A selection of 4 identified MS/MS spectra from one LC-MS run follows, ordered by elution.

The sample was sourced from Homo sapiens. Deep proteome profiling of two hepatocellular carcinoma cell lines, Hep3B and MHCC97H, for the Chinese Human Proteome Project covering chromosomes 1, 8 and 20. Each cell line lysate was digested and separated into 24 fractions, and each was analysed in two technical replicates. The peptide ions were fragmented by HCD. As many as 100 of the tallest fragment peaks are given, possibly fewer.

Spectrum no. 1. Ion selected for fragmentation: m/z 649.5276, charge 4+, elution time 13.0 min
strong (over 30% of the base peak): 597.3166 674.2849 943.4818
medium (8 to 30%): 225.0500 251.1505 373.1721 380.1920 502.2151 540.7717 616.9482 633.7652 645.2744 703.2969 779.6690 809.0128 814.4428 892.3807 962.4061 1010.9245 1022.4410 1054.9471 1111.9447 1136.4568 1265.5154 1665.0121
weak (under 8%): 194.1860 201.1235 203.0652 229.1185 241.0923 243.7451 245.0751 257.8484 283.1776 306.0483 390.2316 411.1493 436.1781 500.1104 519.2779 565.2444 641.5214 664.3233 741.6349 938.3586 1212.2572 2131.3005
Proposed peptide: NGSLDSPGKQDTEEDEEEDEKDK picked at isotope +1 (fairly high)
Assignments: b3-H2O (241.0923); internal-PGK (283.1776); y6-H2O++ (373.1721); y3 (390.2316); y8-H2O++ (502.2151); y4 (519.2779); y17+++ (674.2849); y18+++ (703.2969); y19+++ (741.6349); y7 (892.3807); y16++ (962.4061); y17++ (1010.9245); y19++ (1111.9447); y9 (1136.4568); y10 (1265.5154)

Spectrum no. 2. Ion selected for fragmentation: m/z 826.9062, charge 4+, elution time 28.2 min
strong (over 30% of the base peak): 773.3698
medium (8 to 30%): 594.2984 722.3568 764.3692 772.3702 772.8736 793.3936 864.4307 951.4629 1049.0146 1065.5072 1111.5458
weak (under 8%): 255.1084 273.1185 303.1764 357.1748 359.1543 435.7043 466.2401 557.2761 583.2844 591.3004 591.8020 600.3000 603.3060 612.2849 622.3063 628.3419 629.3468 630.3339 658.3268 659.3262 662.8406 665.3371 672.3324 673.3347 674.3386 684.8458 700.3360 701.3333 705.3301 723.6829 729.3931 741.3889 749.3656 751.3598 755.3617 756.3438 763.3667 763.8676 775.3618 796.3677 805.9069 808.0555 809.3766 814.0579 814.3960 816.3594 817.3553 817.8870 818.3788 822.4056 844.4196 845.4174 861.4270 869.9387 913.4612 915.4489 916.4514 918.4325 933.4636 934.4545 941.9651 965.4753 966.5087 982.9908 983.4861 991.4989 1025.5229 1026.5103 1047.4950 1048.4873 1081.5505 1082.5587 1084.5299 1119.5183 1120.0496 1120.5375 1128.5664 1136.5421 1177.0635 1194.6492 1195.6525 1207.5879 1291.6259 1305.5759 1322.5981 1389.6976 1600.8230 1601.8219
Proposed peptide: RQSGQTDPLQKEELQSGVDAANSAAQQYQR picked at isotope +1 (fairly high)
Assignments: internal-QSG-H2O (255.1084); internal-QSG (273.1185); y2 (303.1764); internal-VDAA (357.1748); internal-SGVD (359.1543); b8++ (435.7043); y3 (466.2401); b5 (557.2761); y4 (594.2984); a6 (630.3339); b6 (658.3268); b6 iso1 (659.3262); b12++ (684.8458); y5-NH3 (705.3301); y5 (722.3568); b13++ (749.3656); y6 (793.3936); b14++ (805.9069); b23+++ (814.0579); b23+++ iso1 (814.3960); prec-NH3++++ (822.4056); y23+++ (844.4196); b25+++ (861.4270); y7 (864.4307); b15++ (869.9387); b16++ (913.4612); y25+++ (916.4514); b17++ (941.9651); y8 (951.4629); b9-H2O (965.4753); b18-NH3++ (982.9908); b9 (983.4861); b18++ (991.4989); y9-H2O (1047.4950); y9-NH3 (1048.4873); b19++ (1049.0146); y9 (1065.5072); b20++ (1084.5299); b10 (1111.5458); y10-NH3 (1119.5183); b21++ (1120.0496); y10 (1136.5421); b22++ (1177.0635); y11 (1207.5879); b25++ (1291.6259); y12-NH3 (1305.5759); y12 (1322.5981)

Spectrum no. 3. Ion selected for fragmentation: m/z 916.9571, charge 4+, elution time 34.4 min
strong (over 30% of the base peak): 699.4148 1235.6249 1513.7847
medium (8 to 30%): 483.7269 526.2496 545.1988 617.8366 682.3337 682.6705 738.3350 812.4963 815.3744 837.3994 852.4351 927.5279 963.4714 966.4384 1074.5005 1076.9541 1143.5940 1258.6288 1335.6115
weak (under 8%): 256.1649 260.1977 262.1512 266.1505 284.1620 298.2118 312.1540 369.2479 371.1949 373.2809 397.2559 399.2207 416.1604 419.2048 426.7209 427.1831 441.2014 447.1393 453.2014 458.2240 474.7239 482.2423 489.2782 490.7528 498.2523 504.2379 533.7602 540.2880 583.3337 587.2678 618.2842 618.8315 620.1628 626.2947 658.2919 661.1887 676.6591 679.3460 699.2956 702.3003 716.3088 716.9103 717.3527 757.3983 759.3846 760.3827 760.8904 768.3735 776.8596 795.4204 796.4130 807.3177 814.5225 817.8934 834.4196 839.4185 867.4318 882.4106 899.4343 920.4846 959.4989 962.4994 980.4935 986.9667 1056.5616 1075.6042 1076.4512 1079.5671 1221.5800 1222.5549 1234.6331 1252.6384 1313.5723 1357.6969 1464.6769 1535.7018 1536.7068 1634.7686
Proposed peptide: IMDNC[Carbamidomethyl]EELIPEYLNFIRGVVDSEDLPLNISR picked at isotope +1 (fairly high)
Assignments: internal-GVV (256.1649); y2 (262.1512); internal-GVVD (371.1949); internal-DSED (447.1393); y4 (489.2782); y12++ (679.3460); y6 (699.4148); y14++ (757.3983); y7 (812.4963); y8 (927.5279); y9 (1056.5616); y10 (1143.5940); y11 (1258.6288); y12 (1357.6969); y14 (1513.7847)

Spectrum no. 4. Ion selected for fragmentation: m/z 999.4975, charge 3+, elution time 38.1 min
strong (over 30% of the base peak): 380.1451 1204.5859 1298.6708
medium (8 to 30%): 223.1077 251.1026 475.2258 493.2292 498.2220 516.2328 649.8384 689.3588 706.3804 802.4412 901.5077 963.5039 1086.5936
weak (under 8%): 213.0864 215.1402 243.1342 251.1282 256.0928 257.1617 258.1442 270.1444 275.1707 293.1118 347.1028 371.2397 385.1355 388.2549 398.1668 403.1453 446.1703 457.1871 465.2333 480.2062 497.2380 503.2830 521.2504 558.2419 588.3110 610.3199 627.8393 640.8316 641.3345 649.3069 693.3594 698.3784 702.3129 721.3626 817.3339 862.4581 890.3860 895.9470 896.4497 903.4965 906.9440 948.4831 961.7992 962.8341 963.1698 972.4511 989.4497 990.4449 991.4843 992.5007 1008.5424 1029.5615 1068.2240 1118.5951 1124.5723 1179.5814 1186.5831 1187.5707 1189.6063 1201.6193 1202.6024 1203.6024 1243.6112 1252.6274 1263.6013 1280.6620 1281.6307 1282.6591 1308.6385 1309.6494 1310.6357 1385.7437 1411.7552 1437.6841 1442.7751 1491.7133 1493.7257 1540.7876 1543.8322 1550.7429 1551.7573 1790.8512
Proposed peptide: [Acetyl]-MATAASSSSLEKSYELPDGQVITIGNER (fairly high)
Assignments: internal-SYE (380.1451); internal-PDGQ (398.1668); y4 (475.2258); internal-SYEL (493.2292); internal-PDGQV (497.2380); y5 (588.3110); internal-PDGQVI (610.3199); y12-H2O++ (640.8316); y12-NH3++ (641.3345); y12++ (649.8384); y6 (689.3588); y13++ (706.3804); y7 (802.4412); y16++ (895.9470); y8 (901.5077); y9 (1029.5615); y10 (1086.5936); y20++ (1124.5723); y11 (1201.6193); y22-H2O++ (1202.6024); b24-H2O++ (1252.6274); y12-H2O (1280.6620); y12-NH3 (1281.6307); y12 (1298.6708); y13 (1411.7552); y14 (1540.7876)